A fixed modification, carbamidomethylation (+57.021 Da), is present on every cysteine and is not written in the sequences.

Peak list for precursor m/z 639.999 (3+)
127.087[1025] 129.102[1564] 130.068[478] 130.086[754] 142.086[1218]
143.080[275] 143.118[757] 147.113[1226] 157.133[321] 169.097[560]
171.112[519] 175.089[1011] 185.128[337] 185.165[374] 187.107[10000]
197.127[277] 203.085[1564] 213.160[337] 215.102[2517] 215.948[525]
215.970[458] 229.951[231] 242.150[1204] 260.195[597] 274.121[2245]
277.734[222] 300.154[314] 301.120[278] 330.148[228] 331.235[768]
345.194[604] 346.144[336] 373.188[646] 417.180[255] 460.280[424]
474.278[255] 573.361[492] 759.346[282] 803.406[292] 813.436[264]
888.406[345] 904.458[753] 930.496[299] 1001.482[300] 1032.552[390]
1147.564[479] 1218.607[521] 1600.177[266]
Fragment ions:
* 147.113 = y1
* 260.195 = y2
* 331.235 = y3
* 460.280 = y4
* 573.361 = y5
* 803.406 = y7
* 904.458 = y8
* 1032.552 = y9
* 1147.564 = y10
* 1218.607 = y11
* 215.102 = b2
* 346.144 = b3
* 417.180 = b4
* 129.102 = y1-H2O
* 130.086 = y1-NH3
* 187.107 = a2
* 143.080 = internal AA
* 143.118 = internal AV-CO
* 157.133 = internal LA-CO
* 171.112 = internal AV
* 175.089 = internal MA-CO
* 185.128 = internal LA
* 185.165 = internal VL-CO
* 203.085 = internal MA
* 213.160 = internal VL
* 242.150 = internal AAV
* 274.121 = internal MAA
* 300.154 = internal LAD
* 373.188 = internal VMAA
Sequences that fit:
#1 DVMAAVLADKTDDIEALK: 0.99
Mods: none; Formula: C82H140N20O30S; Calculated monoisotopic mass: 1916.9765 Da; Matched intensity: 79%; Backbone bonds with an ion: 13 of 17; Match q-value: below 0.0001; Species: Proteus mirabilis

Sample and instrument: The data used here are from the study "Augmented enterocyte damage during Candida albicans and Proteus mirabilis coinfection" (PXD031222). Species in the dataset: Candida albicans and Proteus mirabilis HI4320. Digest: trypsin. Data acquired on Q Exactive HF.